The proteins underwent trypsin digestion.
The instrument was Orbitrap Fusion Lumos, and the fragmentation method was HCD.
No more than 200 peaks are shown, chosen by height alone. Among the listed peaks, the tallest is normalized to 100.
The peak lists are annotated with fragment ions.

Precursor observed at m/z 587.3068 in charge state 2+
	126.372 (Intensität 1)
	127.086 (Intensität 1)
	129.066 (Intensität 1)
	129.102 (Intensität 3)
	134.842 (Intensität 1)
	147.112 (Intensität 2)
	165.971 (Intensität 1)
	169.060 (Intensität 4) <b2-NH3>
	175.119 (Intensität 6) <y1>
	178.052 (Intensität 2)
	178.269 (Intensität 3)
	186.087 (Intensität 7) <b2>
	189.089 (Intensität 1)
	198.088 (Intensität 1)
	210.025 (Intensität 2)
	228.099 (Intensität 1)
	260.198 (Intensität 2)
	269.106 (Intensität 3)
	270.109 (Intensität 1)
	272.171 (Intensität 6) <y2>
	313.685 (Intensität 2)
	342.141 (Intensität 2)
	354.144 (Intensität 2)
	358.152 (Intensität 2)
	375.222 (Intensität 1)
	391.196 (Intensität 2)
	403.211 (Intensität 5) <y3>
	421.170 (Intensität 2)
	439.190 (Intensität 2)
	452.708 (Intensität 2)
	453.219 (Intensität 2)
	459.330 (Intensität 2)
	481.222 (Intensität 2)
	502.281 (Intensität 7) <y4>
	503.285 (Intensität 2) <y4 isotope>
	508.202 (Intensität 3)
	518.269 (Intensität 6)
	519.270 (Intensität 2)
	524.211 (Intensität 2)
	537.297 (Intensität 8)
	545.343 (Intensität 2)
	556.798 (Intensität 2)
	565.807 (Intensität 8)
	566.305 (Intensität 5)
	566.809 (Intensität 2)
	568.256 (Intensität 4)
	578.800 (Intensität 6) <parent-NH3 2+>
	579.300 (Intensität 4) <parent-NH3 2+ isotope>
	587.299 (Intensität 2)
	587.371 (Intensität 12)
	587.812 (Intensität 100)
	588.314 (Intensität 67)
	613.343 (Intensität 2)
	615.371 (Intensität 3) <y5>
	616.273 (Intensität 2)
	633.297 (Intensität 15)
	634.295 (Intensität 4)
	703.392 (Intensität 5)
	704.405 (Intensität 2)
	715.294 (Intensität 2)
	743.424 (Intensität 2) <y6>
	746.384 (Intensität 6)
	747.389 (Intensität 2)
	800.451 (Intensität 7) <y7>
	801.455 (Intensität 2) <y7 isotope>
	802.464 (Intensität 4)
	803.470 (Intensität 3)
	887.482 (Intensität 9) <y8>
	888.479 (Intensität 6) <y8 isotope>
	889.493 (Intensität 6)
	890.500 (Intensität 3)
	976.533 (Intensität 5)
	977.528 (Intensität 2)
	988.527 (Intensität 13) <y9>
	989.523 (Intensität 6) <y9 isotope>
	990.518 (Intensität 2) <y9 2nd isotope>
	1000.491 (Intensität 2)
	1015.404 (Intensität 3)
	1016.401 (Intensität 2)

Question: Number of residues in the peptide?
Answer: 11 residues in total.

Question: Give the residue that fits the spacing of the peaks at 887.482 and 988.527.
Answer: A difference of 101.045 is observed; it matches threonine (T), residue mass 101.048.

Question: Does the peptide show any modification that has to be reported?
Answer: None to report.

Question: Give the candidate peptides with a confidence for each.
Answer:
- GQTSGQIVMPR (99%)

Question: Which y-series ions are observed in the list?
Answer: y1, y2, y3, y4, y5, y6, y7, y8 and y9.